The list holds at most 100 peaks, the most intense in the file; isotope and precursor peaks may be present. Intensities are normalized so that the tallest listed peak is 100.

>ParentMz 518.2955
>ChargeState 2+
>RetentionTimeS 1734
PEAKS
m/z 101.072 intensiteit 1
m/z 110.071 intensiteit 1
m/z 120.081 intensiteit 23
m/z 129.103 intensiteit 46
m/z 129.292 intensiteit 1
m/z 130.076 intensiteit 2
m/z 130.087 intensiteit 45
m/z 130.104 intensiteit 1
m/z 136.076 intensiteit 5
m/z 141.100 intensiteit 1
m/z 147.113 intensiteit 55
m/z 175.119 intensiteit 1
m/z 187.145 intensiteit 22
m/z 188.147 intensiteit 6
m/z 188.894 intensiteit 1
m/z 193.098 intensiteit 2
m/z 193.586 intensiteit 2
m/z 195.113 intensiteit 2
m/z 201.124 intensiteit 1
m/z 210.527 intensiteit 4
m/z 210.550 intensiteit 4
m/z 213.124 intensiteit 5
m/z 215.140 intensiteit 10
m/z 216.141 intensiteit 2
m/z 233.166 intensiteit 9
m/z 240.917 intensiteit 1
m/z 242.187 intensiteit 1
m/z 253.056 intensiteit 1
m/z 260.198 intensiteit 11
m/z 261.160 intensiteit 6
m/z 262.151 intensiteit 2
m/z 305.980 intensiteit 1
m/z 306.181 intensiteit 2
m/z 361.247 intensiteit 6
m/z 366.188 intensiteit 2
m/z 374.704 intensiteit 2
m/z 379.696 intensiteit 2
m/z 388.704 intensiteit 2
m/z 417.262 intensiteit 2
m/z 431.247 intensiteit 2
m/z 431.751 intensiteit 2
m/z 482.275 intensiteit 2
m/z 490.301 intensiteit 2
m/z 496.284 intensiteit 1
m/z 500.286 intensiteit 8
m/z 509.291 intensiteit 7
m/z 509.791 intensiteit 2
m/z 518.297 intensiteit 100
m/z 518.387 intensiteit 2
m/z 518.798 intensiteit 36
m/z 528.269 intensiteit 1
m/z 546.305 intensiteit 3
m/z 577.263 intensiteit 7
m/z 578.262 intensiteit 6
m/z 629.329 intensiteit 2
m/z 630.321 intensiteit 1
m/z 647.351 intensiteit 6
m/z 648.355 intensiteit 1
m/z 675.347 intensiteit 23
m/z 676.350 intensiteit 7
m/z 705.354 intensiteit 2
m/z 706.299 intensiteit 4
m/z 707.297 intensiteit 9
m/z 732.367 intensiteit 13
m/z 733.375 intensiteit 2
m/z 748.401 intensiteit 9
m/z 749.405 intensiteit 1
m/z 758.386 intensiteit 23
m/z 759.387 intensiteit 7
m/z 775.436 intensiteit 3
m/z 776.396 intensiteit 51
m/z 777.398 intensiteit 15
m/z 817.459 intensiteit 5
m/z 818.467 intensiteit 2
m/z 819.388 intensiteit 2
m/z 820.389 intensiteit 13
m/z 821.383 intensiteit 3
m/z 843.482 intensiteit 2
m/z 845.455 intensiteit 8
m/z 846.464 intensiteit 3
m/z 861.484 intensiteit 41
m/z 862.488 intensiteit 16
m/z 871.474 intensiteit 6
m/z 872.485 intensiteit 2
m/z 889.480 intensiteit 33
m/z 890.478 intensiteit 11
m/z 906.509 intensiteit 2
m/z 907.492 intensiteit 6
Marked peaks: 147.113 is y1 | 260.198 is y2 | 361.247 is y3 | 775.436 is y6 | 261.160 is b2 | 417.262 is b3 | 546.305 is b4 | 675.347 is b5 | 776.396 is b6 | 388.704 is b6^2+ | 889.480 is b7 | 129.103 is y1-18 | 130.087 is y1-17 | 242.187 is y2-18 | 758.386 is b6-18 | 379.696 is b6-18^2+ | 871.474 is b7-18 | 233.166 is a2 | 647.351 is a5 | 748.401 is a6 | 861.484 is a7 | 509.291 is parent-18^2+ | 518.297 is parent^2+ | 187.145 is int(TL-28) | 215.140 is int(TL) | 120.081 is imm(F) | 188.147 is int(TL-28) isotope | 216.141 is int(TL) isotope | 509.791 is parent-18^2+ isotope | 518.798 is parent^2+ isotope | 648.355 is a5 isotope | 676.350 is b5 isotope | 749.405 is a6 isotope | 759.387 is b6-18 isotope | 777.398 is b6 isotope | 862.488 is a7 isotope | 872.485 is b7-18 isotope | 890.478 is b7 isotope
Match: FLREETLK (0.99)
Modifications: none; Chemical formula: C47H78N12O14; Calculated mass: 1034.5760 Da; Error: +0.4 ppm; Matched intensity: 81%; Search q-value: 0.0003; From protein: Phosphoribosylaminoimidazole-succinocarboxamide synthase (purC, Q18CV5); Organism: Clostridioides difficile; Measured neutral mass: 1034.576 Da

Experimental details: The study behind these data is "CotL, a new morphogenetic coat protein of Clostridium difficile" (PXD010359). Species of origin: Clostridioides difficile 630. Sample details: strain: 630; material: spores; extract: total spore proteins, urea 8 M. Proteins were digested with trypsin. Setup: Q Exactive HF, HCD.